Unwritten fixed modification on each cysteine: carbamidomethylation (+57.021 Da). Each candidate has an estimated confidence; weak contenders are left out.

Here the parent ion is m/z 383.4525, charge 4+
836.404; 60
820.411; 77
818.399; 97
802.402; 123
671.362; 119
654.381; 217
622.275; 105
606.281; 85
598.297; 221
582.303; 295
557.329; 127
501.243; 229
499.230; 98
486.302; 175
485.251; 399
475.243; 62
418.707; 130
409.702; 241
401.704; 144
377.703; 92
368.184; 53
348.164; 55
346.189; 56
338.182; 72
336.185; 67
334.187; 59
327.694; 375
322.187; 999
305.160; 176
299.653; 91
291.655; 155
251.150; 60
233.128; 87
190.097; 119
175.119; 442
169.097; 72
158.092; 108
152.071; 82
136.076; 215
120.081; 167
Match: M(+15.99)SLHHLTIPYFR [0.65]; MSLH(+15.99)HLTIPYFR [0.15]; MSLHH(+15.99)LTIPYFR [0.15]
The doubt is over which residue is modified.
Peaks accounted for (best match): y2 = 322.19 | y1 = 175.12 | y3 = 485.25 | y4 = 582.30 | b7-18^2 = 409.70 | immonium Y = 136.08 | y2-17 = 305.16 | immonium F = 120.08 | y4^2 = 291.66 | b7^2 = 418.71 | b6-64 = 671.36 | y1-17 = 158.09 | b5 = 622.28 | b7-18 = 818.40 | internal SLH = 338.18 | internal SLHH = 475.24 | internal LH = 251.15 | b7 = 836.40 | b6^2 = 368.18

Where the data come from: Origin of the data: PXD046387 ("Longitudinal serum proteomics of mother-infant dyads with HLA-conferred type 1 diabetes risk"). Material from Homo sapiens was analysed. The protein sample was treated with trypsin for digestion. The instrument in this experiment was Q Exactive HF; ions were fragmented by HCD.